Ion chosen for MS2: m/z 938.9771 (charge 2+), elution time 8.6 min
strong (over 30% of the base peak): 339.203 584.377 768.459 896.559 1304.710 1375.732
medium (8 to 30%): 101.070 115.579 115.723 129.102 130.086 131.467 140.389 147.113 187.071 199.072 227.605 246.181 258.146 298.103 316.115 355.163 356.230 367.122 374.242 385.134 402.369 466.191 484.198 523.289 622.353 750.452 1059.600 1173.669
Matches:
1. EGESVAMNYKPSPLQVK - 99%
PTMs: none | Chemical formula: C82H133N21O27S | Monoisotopic mass: 1875.9400 Da
What each peak is: immonium Q at 101.070 | y1-H2O at 129.102 | y1-NH3 at 130.086 | y1 at 147.113 | b2 at 187.071 | y2 at 246.181 | internal-SVA at 258.146 | b3-H2O at 298.103 | b3 at 316.115 | internal-PLQ at 339.203 | y3-H2O at 356.230 | y3 at 374.242 | b4-H2O at 385.134 | b5-H2O at 484.198 | internal-PSPLQ at 523.289 | y5 at 584.377 | internal-PSPLQV at 622.353 | y7-H2O at 750.452 | y7 at 768.459 | y8 at 896.559 | y9 at 1059.600 | y10 at 1173.669 | y11 at 1304.710 | y12 at 1375.732

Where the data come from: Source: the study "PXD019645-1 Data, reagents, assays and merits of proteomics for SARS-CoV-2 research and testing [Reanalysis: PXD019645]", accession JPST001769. Proteins were proteolysed with trypsin. Instrument for these spectra: Orbitrap Fusion Lumos.